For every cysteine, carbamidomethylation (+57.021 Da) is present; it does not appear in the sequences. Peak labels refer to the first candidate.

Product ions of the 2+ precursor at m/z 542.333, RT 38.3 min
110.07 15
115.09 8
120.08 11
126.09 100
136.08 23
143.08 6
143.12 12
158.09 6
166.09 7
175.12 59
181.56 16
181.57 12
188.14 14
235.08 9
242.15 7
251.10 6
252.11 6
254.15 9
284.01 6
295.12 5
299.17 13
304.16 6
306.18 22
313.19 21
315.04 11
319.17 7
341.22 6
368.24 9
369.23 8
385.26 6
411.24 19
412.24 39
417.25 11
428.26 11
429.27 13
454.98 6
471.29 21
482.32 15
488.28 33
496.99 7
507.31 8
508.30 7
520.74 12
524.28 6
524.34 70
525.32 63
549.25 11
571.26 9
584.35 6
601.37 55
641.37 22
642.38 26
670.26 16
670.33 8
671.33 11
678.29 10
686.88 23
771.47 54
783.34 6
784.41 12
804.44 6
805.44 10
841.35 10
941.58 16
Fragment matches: y1 = 175.12; y2 = 304.16; y3 = 417.25; y4 = 488.28; y5 = 601.37; y6 = 771.47; y7 = 941.58; y7^2 = 471.29; b2 = 143.08; b3 = 313.19; b4^2 = 242.15; y1-17 = 158.09; a2 = 115.09; immonium K(ac)-17 = 126.09; immonium K(ac) = 143.12
Hits: {"AAK[Acetyl]K[Acetyl]LALER": "90%"}
Modified residues: acetylation on K3 and acetylation on K4 | Chemical formula: C48H86N14O14 | Calculated monoisotopic mass: 1082.6448 Da | Matched intensity: 38% | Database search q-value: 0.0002 | Species: Saccharomyces cerevisiae | Observed mass: 1082.651 Da

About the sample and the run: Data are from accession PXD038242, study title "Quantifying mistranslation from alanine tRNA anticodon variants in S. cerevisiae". Derived from Saccharomyces cerevisiae. Experimental condition: material: cells; medium: medium lacking leucine and uracil. The proteins had been digested by trypsin. Instrument: Orbitrap Eclipse; fragmentation: HCD.